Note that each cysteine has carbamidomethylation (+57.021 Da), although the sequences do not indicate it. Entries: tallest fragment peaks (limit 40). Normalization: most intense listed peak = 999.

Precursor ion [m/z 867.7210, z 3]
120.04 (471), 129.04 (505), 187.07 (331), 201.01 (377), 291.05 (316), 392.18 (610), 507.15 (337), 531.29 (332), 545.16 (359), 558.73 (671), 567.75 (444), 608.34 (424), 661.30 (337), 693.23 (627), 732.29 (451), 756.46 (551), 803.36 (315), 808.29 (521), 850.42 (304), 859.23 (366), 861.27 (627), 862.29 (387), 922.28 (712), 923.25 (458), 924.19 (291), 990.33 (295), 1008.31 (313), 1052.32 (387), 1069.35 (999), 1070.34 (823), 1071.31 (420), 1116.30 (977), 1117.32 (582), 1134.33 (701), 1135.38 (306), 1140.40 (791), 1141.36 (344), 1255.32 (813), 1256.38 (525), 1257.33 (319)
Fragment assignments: 120.04 [immonium F]; 129.04 [y1-18]; 291.05 [y3]; 392.18 [y4]; 507.15 [y5]; 567.75 [b10^2]; 661.30 [b5]; 693.23 [y6]; 732.29 [b6]; 808.29 [y7]; 861.27 [b7]; 862.29 [b7 M+1]; 922.28 [y8]; 923.25 [y8 M+1]; 990.33 [b8]; 1069.35 [y9]; 1070.34 [y9 M+1]; 1134.33 [b10]; 1135.38 [b10 M+1]; 1140.40 [y10]; 1141.36 [y10 M+1]; 1255.32 [y11]; 1256.38 [y11 M+1]
Peptide matches:
1. KM[Oxidation]QQEAEEGSVLDAFNDWDTSGK 0.99
Modified residues: oxidation on M2 | Calculated mass: 2600.1337 Da | Error: +2.9 ppm | Share of listed intensity explained: 63% | Bonds covered: 14 of 22 | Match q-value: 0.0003 | Organism: Exaiptasia diaphana | Stretches of unproven order: K1-E5, G9-S10, V11-L12, S21-K23

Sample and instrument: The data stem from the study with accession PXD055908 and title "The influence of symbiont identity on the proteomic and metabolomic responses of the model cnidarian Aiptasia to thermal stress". The material is from Exaiptasia diaphana. Protease: trypsin. MS2 spectra: HCD, acquired on Orbitrap Fusion Lumos. Low-resolution MS/MS; allow 0.5 m/z on fragment masses.